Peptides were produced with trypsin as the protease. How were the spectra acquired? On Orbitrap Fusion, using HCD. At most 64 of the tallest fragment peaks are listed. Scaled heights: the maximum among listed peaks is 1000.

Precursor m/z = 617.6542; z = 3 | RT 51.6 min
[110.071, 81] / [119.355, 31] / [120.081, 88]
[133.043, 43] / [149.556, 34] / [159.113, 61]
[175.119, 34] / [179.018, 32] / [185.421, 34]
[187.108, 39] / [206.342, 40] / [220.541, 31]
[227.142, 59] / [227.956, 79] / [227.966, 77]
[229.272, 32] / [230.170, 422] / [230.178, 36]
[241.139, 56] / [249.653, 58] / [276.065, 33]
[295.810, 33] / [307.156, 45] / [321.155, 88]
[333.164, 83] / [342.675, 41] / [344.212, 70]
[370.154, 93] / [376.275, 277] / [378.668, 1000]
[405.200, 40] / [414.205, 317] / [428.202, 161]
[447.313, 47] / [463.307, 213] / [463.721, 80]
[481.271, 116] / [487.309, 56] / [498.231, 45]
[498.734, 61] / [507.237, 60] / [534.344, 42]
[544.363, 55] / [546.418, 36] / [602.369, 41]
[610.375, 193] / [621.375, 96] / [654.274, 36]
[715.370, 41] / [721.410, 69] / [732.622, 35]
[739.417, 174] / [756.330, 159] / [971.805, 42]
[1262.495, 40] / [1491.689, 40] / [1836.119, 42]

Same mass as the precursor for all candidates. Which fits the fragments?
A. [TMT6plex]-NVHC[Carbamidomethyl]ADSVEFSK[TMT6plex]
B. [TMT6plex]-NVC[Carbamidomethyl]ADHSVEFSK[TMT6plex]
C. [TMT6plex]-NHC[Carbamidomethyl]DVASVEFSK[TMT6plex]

Answer: C

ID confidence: secure, 99%
Annotation: 110.071 (Imm-H) | 120.081 (Imm-F) | 133.043 (Imm-C(cam)) | 159.113 (internal SV-CO) | 187.108 (internal SV) | 230.170 (cleaved tag) | 241.139 (b2²⁺) | 276.065 (internal C[Carbamidomethyl]D) | 321.155 (b3²⁺) | 344.212 (b1) | 370.154 (b4-NH3²⁺) | 376.275 (y1) | 378.668 (b4²⁺) | 428.202 (b5²⁺) | 463.307 (y2) | 463.721 (b6²⁺) | 481.271 (b2) | 498.231 (b7-H2O²⁺) | 507.237 (b7²⁺) | 610.375 (y3) | 721.410 (y4-H2O) | 739.417 (y4) | 756.330 (b4)